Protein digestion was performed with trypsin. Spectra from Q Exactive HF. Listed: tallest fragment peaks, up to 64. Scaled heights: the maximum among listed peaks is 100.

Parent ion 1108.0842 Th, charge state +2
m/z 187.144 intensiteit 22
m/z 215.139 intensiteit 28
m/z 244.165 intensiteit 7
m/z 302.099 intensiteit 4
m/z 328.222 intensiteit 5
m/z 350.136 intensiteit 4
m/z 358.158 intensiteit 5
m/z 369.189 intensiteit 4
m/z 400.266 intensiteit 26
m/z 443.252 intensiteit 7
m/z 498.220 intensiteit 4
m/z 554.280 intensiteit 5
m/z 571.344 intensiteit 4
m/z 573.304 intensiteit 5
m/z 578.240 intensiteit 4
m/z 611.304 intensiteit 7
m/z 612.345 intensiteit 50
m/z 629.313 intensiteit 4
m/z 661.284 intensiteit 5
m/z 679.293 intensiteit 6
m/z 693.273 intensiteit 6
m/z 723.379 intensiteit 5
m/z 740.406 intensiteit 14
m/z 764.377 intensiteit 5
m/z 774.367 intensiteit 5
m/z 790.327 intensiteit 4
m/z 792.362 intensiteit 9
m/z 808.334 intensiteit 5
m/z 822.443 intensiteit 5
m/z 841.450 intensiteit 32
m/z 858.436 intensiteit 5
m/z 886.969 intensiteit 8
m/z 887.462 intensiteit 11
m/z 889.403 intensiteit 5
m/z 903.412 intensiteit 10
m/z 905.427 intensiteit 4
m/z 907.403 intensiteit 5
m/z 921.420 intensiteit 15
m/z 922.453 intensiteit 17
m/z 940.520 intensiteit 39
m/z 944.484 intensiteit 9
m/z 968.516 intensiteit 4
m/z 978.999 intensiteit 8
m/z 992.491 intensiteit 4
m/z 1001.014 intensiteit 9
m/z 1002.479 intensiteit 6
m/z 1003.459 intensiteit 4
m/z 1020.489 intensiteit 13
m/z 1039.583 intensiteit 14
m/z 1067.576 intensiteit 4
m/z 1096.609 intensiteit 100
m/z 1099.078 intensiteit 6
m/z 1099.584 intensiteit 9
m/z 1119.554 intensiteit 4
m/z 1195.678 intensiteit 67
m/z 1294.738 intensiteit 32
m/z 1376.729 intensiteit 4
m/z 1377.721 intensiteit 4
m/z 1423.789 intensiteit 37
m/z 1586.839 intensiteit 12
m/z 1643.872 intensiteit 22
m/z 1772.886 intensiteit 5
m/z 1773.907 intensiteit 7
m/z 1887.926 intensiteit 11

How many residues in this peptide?
Number of residues: 20.

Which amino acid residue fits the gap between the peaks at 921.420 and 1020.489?
The step is 99.069; valine (V) has residue mass 99.068 and matches it.

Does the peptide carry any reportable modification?
No, none.

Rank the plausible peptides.
TLIDEGYEVVGVVTQPDRPK
How sure: 99%

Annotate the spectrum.
mz,ion
244.165,y2
400.266,y3
612.345,y5
740.406,y6
841.450,y7
940.520,y8
1039.583,y9
1096.609,y10
1195.678,y11
1294.738,y12
1423.789,y13
1586.839,y14
1643.872,y15
822.443,y15 2+
886.969,y16 2+
1887.926,y17
944.484,y17 2+
1001.014,y18 2+
215.139,b2
328.222,b3
443.252,b4
629.313,b6
921.420,b8
1020.489,b9
1119.554,b10
723.379,y6-NH3
554.280,b5-H2O
611.304,b6-H2O
774.367,b7-H2O
903.412,b8-H2O
1002.479,b9-H2O
187.144,a2
992.491,a9
1099.078,parent-H2O 2+
302.099,DEG internal
350.136,EGY internal
358.158,IDE internal
369.189,PDR internal
1099.584,parent-H2O 2+ 13C

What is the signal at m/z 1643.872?
m/z 1643.872 is y15: the last 15 residues (GYEVVGVVTQPDRPK), charge 1+.